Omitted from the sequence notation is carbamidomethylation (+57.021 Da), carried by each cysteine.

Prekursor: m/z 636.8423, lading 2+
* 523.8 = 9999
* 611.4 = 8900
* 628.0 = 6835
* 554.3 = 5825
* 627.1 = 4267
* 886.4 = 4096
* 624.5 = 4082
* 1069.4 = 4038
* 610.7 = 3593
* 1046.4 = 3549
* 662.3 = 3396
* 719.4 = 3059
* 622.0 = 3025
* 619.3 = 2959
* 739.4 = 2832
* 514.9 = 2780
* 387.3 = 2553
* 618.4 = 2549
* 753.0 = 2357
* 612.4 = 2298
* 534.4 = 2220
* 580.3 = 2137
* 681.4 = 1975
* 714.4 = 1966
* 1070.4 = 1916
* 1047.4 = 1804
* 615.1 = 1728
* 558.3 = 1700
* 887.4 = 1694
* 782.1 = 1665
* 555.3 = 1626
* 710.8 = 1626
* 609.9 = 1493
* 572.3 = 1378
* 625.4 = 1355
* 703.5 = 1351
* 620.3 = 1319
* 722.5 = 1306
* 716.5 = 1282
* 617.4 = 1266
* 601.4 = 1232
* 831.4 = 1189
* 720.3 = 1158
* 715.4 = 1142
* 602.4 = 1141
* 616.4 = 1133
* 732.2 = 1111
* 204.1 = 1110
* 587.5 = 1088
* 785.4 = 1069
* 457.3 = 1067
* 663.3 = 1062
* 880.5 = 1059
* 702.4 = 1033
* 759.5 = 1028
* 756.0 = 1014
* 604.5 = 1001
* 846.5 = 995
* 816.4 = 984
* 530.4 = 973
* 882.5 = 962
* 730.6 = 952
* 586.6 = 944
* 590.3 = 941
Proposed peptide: ILCFQGPPGVGK, 0.99
Mods: only the fixed ones; Formula: C58H93N15O15S; Backbone bonds with an ion: 8 of 11; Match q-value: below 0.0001; Observed mass: 1271.670 Da
Fragment assignments: {"204.1": "y2 +GK", "457.3": "y5 +PGV", "554.3": "y6 +P", "611.4": "y7 +G", "739.4": "y8 +Q", "886.4": "y9 +F", "1046.4": "y10 +C", "523.8": "y10 2+", "580.3": "y11 2+ +L", "387.3": "b3 +ILC", "534.4": "b4 +F", "662.3": "b5 +Q", "719.4": "b6 +G", "816.4": "b7 +P", "1069.4": "b10 +PGV", "702.4": "b6-NH3", "628.0": "precursor-H2O 2+", "555.3": "y6 M+1", "612.4": "y7 M+1", "663.3": "b5 M+1", "720.3": "b6 M+1", "887.4": "y9 M+1", "1047.4": "y10 M+1", "1070.4": "b10 M+1"}

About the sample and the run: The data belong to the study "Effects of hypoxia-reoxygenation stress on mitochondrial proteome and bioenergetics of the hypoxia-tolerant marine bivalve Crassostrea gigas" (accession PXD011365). The sample originates from Magallana gigas. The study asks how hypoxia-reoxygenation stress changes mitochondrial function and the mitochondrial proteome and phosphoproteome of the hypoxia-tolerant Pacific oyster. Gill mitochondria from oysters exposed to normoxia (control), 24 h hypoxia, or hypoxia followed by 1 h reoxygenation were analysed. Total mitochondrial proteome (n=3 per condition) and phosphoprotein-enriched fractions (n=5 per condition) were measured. Experimental condition: material: gill mitochondria; extract: phosphoprotein-enriched mitochondrial proteins. Digest: trypsin. Fragment masses are of low resolution, good to about 0.5 m/z.